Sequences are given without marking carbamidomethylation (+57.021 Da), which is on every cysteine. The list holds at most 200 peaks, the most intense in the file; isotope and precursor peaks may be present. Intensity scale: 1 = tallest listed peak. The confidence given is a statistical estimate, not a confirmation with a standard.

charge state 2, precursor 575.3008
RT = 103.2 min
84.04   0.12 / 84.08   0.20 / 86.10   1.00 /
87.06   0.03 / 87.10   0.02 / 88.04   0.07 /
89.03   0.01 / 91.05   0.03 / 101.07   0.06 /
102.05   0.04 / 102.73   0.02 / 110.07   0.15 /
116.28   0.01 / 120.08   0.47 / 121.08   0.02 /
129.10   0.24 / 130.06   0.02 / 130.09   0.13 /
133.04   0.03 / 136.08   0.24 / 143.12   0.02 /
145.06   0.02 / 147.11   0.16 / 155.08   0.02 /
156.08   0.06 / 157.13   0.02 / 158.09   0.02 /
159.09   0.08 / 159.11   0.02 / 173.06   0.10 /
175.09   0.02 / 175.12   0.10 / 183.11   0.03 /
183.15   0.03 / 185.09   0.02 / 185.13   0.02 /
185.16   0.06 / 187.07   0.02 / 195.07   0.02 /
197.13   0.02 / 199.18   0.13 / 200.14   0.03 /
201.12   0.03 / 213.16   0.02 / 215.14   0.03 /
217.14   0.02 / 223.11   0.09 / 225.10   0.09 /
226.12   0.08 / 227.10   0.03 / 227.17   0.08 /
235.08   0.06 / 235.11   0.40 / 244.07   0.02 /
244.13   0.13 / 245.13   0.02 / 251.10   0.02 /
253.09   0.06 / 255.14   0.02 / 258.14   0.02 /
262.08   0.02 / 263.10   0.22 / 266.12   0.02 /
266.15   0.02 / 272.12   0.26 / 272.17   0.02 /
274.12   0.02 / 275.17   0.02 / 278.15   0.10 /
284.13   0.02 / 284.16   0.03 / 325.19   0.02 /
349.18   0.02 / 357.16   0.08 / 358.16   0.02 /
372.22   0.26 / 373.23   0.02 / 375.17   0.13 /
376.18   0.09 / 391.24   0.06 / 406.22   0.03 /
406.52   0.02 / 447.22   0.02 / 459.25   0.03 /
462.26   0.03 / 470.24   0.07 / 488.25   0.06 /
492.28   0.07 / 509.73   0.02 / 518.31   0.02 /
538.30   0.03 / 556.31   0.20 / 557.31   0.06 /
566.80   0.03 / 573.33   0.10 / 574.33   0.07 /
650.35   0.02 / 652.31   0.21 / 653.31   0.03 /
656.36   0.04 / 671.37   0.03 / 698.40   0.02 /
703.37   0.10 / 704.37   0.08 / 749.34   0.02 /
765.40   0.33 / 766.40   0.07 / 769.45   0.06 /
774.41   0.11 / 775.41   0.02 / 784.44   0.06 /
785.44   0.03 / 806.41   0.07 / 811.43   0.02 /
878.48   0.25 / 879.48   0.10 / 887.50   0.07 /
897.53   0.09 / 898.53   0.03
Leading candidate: DFLAFPSPQK [0.99]
PTMs: none; Formula: C55H80N12O15; Bonds covered: 8 of 9; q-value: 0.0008; Protein match: RANGAP1 (MEDL_33476, A0A8S3SG59); Protein's organism: Mytilus edulis
Assigned peaks: 86.10 = imm. L/I; 120.08 = imm. F; 235.11 = a2; 372.22 = y3; 129.10 = y1-H2O; 263.10 = b2; 556.31 = y5; 84.08 = imm. K-NH3; 147.11 = y1; 130.09 = y1-NH3; 84.04 = imm. Q-NH3; 774.41 = y7; 703.37 = y6; 376.18 = b3; 887.50 = y8; 88.04 = a1; 557.31 = y5 isotope; 101.07 = imm. Q; 459.25 = y4; 538.30 = y5-H2O; 87.10 = imm. L/I isotope; 275.17 = y2; 447.22 = b4; 775.41 = y7 isotope; 373.23 = y3 isotope; 258.14 = y2-NH3; 121.08 = imm. F isotope
Probably co-isolated: DGVILCTLMK/2 at m/z 575.30, with 173.06 = b2; 272.12 = b3; 278.15 = y2; 391.24 = y3; 492.28 = y4; 652.31 = y5; 765.40 = y6; 878.48 = y7

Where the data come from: The sample was taken from Mytilus edulis. Recorded for this sample: material: digestive gland mitochondria; extract: phosphoprotein enrichment; treatment: hypoxia-reoxygenation (10 min anoxia, 15 min reoxygenation). Enzymatic digestion was performed using trypsin. Acquired on Q Exactive.